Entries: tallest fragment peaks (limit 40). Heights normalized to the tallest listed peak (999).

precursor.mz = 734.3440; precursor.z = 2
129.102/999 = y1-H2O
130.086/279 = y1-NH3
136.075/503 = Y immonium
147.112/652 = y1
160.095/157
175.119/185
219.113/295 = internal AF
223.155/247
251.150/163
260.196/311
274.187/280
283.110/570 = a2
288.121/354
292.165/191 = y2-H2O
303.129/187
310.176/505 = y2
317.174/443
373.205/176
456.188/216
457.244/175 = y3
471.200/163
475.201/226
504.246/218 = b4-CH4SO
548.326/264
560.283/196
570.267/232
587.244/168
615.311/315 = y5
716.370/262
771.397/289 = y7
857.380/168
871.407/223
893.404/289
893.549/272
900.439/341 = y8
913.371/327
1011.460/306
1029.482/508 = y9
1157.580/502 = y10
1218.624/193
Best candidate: M(ox)YKEEGVSAFYK [99%]
Elemental formula: C67H98N14O21S
Monoisotopic mass: 1466.6752 Da
Error: -1.2 ppm
Explained intensity: 51%
Neutral mass: 1466.673 Da
Stretches of unproven order: M1-Y2, G6-V7, S8-A9

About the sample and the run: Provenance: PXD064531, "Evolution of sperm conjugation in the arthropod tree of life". The protease here was trypsin. Mass spectrometer used: Orbitrap Fusion Lumos.